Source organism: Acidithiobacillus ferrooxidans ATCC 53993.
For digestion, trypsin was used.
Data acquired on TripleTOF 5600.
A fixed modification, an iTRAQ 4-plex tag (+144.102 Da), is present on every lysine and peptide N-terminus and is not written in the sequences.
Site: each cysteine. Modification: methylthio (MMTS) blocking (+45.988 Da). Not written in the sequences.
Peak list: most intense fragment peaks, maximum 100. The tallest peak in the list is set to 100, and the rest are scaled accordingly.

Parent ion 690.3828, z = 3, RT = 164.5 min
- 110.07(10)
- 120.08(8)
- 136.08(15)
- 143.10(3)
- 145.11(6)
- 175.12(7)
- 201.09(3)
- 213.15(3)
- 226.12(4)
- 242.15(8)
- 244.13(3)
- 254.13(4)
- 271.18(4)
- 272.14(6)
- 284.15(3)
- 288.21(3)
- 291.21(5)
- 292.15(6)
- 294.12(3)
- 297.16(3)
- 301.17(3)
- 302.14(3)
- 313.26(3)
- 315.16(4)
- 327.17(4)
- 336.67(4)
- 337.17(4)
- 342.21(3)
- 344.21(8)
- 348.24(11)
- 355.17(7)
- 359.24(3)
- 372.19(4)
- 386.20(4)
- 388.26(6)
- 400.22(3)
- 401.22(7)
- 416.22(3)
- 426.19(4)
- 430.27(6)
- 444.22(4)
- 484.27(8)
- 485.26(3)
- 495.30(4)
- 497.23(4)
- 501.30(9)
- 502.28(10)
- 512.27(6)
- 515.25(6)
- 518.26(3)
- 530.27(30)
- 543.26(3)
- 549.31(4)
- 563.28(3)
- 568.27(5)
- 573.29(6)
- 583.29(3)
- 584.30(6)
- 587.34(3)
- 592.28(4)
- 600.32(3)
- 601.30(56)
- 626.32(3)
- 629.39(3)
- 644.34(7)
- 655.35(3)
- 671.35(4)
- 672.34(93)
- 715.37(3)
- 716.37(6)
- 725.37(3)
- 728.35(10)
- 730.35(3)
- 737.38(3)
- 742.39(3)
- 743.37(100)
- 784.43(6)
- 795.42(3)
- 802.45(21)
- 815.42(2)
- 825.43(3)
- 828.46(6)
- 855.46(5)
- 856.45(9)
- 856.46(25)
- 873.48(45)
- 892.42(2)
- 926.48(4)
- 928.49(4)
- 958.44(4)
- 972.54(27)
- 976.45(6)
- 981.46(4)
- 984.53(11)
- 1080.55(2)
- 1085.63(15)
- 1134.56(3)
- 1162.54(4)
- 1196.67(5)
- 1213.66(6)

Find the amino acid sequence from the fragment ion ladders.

Since the precursor at m/z 690.3828 has charge 3+, its neutral mass is 2068.127 Da.

y ions read from the C-terminal end; the starting point is water plus a proton (19.018):
y1 175.12: +156.10 = R
y2 288.21: +113.09 = L/I
y3 359.24: +71.03 = A
y4 430.27: +71.03 = A
y5 501.30: +71.03 = A
y(n) 802.45: +301.15 = an unassigned stretch
y(n) 873.48: +71.03 = A
y(n) 972.54: +99.06 = V
y(n) 1085.63: +113.09 = L/I
What is left from the last y ion to MH+: 983.50 = an unassigned stretch

b ions read from the N-terminal end; the starting point is a proton (1.007):
b2 344.21: +343.20 = tentatively A + Q, after taking off the terminal +144.10, order unknown
b3 401.22: +57.01 = G
b4 530.27: +129.05 = E
b5 601.30: +71.03 = A
b6 672.34: +71.04 = A
b7 743.37: +71.03 = A
b8 856.46: +113.09 = L/I
b9 984.53: +128.07 = Q
b11 1196.67: +212.14 = tentatively L/I + V, order unknown

From these steps alone: [gap 343.20]GEAAALQLVA[gap 301.15]AAALR. L is written for L/I.

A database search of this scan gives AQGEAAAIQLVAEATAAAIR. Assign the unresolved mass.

343.20 Da is (+144.10)-AQ, whose residues add up to 343.198.
301.15 Da is EAT, whose residues add up to 301.127.
Calculated mass 2068.140 Da; observed 2068.127 Da.

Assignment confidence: confident
Peak annotations:
175.12 y1
288.21 y2
359.24 y3
430.27 y4
501.30 y5
802.45 y8
873.48 y9
972.54 y10
1085.63 y11
1213.66 y12
344.21 b2
401.22 b3
530.27 b4
601.30 b5
672.34 b6
743.37 b7
856.46 b8
984.53 b9
1196.67 b11
271.18 y2-NH3
342.21 y3-NH3
784.43 y8-H2O
855.46 y9-H2O
856.45 y9-NH3
327.17 b2-NH3
583.29 b5-H2O
725.37 b7-H2O
1080.55 b10-NH3
828.46 a8
226.12 int. ATA-H2O
244.13 int. ATA
145.11 cleaved tag